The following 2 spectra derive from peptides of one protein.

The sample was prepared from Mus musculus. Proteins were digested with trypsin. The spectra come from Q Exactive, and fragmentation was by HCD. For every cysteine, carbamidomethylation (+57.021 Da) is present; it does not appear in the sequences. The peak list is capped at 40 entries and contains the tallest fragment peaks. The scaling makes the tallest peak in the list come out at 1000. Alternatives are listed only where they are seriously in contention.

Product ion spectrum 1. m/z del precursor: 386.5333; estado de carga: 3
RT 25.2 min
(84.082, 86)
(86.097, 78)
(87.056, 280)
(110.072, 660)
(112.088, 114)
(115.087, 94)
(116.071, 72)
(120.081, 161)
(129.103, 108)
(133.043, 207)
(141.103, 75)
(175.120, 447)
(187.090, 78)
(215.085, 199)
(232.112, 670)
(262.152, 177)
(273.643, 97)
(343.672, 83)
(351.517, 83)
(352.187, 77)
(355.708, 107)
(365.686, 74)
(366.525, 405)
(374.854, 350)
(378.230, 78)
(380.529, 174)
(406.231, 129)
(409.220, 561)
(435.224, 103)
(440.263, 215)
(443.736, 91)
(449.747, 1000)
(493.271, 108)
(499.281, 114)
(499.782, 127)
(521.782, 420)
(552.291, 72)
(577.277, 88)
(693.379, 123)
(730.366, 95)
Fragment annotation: 449.747 y(9)²⁺, 232.112 a(2), 175.120 y(1), 440.263 y(4), 133.043 a(1), 380.529 precursor-H2O³⁺, 406.231 y(8)²⁺, 499.782 y(10)²⁺ iso1, 693.379 y(7)-NH3, 112.088 imm. R-NH3, 499.281 y(10)²⁺, 355.708 y(7)²⁺
Best match: CVSTGGRPPAR
Confidence: very strong, 99%

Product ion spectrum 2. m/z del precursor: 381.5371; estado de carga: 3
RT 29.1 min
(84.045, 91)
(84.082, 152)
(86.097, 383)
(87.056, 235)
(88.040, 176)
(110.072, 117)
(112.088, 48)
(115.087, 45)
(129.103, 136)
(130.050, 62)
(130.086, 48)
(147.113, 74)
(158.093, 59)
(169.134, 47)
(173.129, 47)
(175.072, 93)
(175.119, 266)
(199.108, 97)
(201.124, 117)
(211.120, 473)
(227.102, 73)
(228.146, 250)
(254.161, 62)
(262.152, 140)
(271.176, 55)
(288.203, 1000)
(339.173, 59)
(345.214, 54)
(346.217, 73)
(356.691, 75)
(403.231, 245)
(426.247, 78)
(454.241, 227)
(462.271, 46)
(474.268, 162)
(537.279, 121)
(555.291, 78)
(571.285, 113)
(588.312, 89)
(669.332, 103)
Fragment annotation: 288.203 y(2), 211.120 b(2)-NH3, 86.097 imm. L/I, 175.119 y(1), 228.146 b(2), 403.231 y(3), 87.056 imm. N, 454.241 b(4), 88.040 imm. D, 474.268 y(4), 537.279 b(5)-H2O, 571.285 y(5)-NH3, 669.332 b(6), 199.108 int(PE-CO), 84.045 imm. E-H2O, 588.312 y(5), 555.291 b(5), 426.247 a(4), 227.102 int(PE), 254.161 int(RP), 158.093 y(1)-NH3, 271.176 y(2)-NH3, 112.088 imm. R-NH3
Best match: ARPETNADLR
Confidence: very strong, 99%

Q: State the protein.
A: Nectin-2 (Nectin2, P32507).

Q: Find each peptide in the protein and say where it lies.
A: ARPETNADLR (103-112), CVSTGGRPPAR (174-184).

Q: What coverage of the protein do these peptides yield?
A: 4% of the protein: 21 of 530 residues.